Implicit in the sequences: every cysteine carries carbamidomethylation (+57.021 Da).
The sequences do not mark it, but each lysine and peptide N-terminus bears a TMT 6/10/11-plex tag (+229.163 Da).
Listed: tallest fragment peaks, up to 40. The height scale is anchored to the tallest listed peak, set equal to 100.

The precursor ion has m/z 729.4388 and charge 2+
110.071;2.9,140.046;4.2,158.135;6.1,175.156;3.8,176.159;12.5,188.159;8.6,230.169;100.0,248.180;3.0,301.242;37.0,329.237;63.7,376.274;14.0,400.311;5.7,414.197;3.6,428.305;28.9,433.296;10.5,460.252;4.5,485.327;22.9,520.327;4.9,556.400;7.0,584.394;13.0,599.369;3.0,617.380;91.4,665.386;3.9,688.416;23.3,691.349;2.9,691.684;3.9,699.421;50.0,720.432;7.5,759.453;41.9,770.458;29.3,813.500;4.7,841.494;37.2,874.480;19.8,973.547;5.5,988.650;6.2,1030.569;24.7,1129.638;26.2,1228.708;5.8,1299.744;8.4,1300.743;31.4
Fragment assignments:
| m/z | ion |
|---|---|
| 230.169 | whole tag |
| 301.242 | a1 |
| 329.237 | b1 |
| 376.274 | y1 |
| 400.311 | a2 |
| 428.305 | b2 |
| 433.296 | y2 |
| 485.327 | b3 |
| 520.327 | y3 |
| 556.400 | a4 |
| 584.394 | b4 |
| 599.369 | y4-18 |
| 617.380 | y4 |
| 688.416 | y5 |
| 699.421 | b5 |
| 720.432 | precursor-18^2+ |
| 759.453 | y6 |
| 770.458 | b6 |
| 813.500 | a7 |
| 841.494 | b7 |
| 874.480 | y7 |
| 973.547 | y8 |
| 1030.569 | y9 |
| 1129.638 | y10 |
Peptide call: VVGVDAAPSGK (very strong)
Formula: C59[13C]8H114N14[15N]2O19
Mass error: -1.7 ppm
Intensity explained: 86%
Bond coverage: 10 of 10
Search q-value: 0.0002
Protein: Large ribosomal subunit protein eL28 (NEMVEDRAFT_v1g236761, A7RYT2)
Protein positions: 48-58

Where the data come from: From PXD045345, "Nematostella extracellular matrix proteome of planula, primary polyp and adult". Sampled organism(s): Nematostella vectensis. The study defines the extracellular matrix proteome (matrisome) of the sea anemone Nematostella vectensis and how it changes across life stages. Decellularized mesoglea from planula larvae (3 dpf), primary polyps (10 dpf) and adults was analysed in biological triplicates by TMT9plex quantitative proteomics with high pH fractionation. Conditions of this sample: material: decellularized mesoglea (extracellular matrix). The proteins underwent trypsin digestion. What were the spectra measured on? Q Exactive.